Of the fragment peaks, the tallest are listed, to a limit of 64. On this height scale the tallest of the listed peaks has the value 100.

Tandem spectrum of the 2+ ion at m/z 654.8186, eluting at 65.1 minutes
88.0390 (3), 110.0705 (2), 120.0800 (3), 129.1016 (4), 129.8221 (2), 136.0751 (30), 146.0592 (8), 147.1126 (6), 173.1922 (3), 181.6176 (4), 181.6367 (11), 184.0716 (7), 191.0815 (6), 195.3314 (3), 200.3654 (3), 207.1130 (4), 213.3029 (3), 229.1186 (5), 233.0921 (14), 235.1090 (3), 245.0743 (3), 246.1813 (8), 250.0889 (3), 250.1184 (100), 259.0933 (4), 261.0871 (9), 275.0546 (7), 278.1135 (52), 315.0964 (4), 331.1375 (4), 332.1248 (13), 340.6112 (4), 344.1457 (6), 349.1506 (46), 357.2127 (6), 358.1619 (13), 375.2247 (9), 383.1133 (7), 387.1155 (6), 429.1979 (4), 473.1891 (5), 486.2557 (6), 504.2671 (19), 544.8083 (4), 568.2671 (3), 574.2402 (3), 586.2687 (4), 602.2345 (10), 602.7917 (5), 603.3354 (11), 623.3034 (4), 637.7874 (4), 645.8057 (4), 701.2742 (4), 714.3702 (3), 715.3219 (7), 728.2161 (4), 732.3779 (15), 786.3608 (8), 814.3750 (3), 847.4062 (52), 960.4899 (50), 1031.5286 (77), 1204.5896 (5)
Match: NYALDEVEEVK (0.99)
Mods: none; Chemical formula: C57H89N13O22; Precursor mass error: -1.4 ppm; Bonds covered: 9 of 10; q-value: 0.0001; Measured neutral mass: 1307.623 Da; Stretches of unproven order: N1-Y2
Peak identities:
ion	m/z
Imm-D	88.0390
y1-H2O	129.1016
Imm-Y	136.0751
y1	147.1126
int YA-CO	207.1130
int LD	229.1186
int YA	235.1090
y2	246.1813
a2	250.1184
int EE	259.0933
b2-NH3	261.0871
b2	278.1135
b3-H2O	331.1375
b3-NH3	332.1248
int DEV	344.1457
b3	349.1506
y3-H2O	357.2127
int LDE	358.1619
y3	375.2247
int ALDE	429.1979
int DEVE	473.1891
y4-H2O	486.2557
y4	504.2671
y5	603.3354
y6-H2O	714.3702
y6	732.3779
y7	847.4062
y8	960.4899
y9	1031.5286

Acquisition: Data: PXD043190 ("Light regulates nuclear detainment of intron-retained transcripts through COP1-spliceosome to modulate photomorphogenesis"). The analysed material came from Arabidopsis thaliana. Sample conditions: genotype: DCS1 overexpression (YFP tag); treatment: immunoprecipitation bait DCS1 (YFP tag). Digestion: trypsin. How were the spectra acquired? On Orbitrap Fusion, using HCD.